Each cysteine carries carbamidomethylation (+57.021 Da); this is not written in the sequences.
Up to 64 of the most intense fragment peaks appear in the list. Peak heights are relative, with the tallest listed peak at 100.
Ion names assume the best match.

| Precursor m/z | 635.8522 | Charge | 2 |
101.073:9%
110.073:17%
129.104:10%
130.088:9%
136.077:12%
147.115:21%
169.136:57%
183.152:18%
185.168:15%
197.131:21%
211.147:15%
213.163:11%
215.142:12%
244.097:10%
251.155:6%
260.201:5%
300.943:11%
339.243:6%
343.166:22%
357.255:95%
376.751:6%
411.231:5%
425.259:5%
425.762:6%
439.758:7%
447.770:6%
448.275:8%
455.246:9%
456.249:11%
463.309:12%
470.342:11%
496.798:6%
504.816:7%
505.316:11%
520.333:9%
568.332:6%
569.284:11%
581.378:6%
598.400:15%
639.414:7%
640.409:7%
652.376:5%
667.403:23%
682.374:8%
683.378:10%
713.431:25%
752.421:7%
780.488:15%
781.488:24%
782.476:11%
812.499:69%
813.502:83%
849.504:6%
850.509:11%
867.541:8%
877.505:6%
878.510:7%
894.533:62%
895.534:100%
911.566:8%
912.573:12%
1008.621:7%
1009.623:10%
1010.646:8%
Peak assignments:
| m/z | ion |
|---|---|
| 147.115 | y1 |
| 130.088 | y1-17 |
| 215.142 | a2 |
| 136.077 | immonium Y |
Putative peptide: EIYLM(ox)LLMTK 40% / EIYLMLLM(ox)TK 20% / other 40%
Localization is not certain.
Measured neutral mass: 1269.690 Da

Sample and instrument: Sample details: material: bacterial cells; medium: meat simulation medium; time: exponential growth phase. The peptides come from proteins digested with trypsin. Acquisition details: instrument Q Exactive HF-X, fragmentation HCD.